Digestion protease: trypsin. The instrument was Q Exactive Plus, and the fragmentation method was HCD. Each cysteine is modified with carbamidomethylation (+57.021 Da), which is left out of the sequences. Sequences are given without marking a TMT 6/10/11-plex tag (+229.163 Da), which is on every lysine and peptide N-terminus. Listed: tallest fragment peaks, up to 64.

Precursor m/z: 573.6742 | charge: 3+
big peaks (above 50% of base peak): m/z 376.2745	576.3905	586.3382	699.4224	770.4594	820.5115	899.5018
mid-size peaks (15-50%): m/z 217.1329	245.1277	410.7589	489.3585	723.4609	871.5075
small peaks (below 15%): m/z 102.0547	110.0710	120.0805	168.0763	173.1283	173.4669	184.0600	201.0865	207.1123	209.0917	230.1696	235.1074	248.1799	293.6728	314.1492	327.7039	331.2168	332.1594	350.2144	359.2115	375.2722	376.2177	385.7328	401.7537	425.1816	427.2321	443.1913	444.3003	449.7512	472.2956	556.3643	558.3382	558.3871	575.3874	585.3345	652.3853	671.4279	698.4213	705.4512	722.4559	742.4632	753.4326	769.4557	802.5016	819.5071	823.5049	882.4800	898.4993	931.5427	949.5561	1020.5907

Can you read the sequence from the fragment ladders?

Precursor (3+) at m/z 573.6742: neutral mass 1718.001 Da.

We read the y series from the C-terminus, starting from water plus a proton (19.018):
y1 376.2745: +357.2567 = K(+229.16)
y2 489.3585: +113.0840 = L/I
y3 576.3905: +87.0320 = S
y4 723.4609: +147.0704 = F
y5 820.5115: +97.0506 = P
y6 949.5561: +129.0446 = E
y7 1020.5907: +71.0346 = A
Whole peptide (MH+) minus the last y ion: 698.42 = a gap that this step does not resolve

b series, N-terminal residue first, counted from a proton (1.007):
b1 359.2115: +358.2042 = E with the terminal +229.16
b2 472.2956: +113.0841 = L/I
b3 586.3382: +114.0426 = N
b4 699.4224: +113.0842 = L/I
b5 770.4594: +71.0370 = A
b6 899.5018: +129.0424 = E

The matched peptide is ELNIAEPFSLK, calculated mass 1718.002 Da. The masses do not tell L from I, so that choice is not read from the ladders.

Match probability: 0.99
Matched peaks: 376.2745 y1; 489.3585 y2; 576.3905 y3; 723.4609 y4; 820.5115 y5; 410.7589 y5++; 949.5561 y6; 1020.5907 y7; 359.2115 b1; 472.2956 b2; 586.3382 b3; 699.4224 b4; 770.4594 b5; 899.5018 b6; 705.4512 y4-H2O; 802.5016 y5-H2O; 401.7537 y5-H2O++; 931.5427 y6-H2O; 753.4326 b5-NH3; 882.4800 b6-NH3; 331.2168 a1; 444.3003 a2; 558.3382 a3; 671.4279 a4; 742.4632 a5; 871.5075 a6; 201.0865 AE internal; 207.1123 FS-CO internal; 217.1329 PF-CO internal; 235.1074 FS internal; 245.1277 PF internal; 314.1492 PFS-H2O internal; 332.1594 PFS internal; 102.0547 immonium E; 120.0805 immonium F; 230.1696 intact tag